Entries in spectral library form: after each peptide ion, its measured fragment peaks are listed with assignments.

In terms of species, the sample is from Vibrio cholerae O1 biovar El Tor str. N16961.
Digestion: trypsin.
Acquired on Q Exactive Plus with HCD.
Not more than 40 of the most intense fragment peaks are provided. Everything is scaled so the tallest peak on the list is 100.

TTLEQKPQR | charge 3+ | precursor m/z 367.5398
101.071 : 11 (imm(Q))
102.055 : 7 (imm(E))
110.071 : 13
112.076 : 11
125.058 : 6
129.102 : 51
130.086 : 56
136.075 : 9
143.118 : 7
147.112 : 8
157.097 : 16
175.107 : 27 (a2)
175.119 : 15 (y1)
185.092 : 6 (b2-H2O)
187.144 : 33 (TL-CO internal)
197.128 : 6 (TL-H2O internal)
203.102 : 16 (b2)
207.112 : 5
215.139 : 26 (TL internal)
221.103 : 6
226.154 : 6 (KP internal)
239.113 : 12
239.149 : 7
240.134 : 16
243.133 : 14 (LE internal)
303.175 : 5 (y2)
320.183 : 8 (y5-NH3^2)
338.804 : 6
371.192 : 5 (LEQ internal)
383.201 : 6 (y3-NH3)
384.211 : 17 (y6-H2O^2)
400.229 : 100 (y3)
449.757 : 10 (y7^2)
500.283 : 5 (y8^2)
528.324 : 28 (y4)
563.250 : 5
639.354 : 7 (y5-NH3)
656.383 : 36 (y5)
768.398 : 5 (y6-NH3)
785.426 : 27 (y6)
Match confidence: very high, 99%

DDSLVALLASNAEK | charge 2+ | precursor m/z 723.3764
129.099 : 12
147.109 : 16
171.145 : 13
199.176 : 61
201.118 : 11
226.113 : 10
227.170 : 61
231.056 : 22
244.160 : 15
300.081 : 67 (b3-H2O)
318.092 : 56 (b3)
326.242 : 20
385.171 : 15
413.165 : 45 (b4-H2O)
431.175 : 30 (b4)
461.234 : 17 (y4)
513.277 : 30
530.246 : 15 (b5)
548.266 : 43 (y5)
601.282 : 19 (b6)
619.302 : 62 (y6)
630.346 : 10
714.363 : 10 (b7)
732.386 : 60 (y7)
792.381 : 20
831.436 : 12
845.469 : 47 (y8)
891.453 : 11
892.451 : 18
916.506 : 100 (y9)
920.440 : 14
928.488 : 15
1015.575 : 48 (y10)
1020.496 : 14
1021.497 : 29
1025.541 : 33
1119.564 : 10
1120.566 : 32
1163.541 : 12
1219.634 : 35
Match confidence: very high, 99%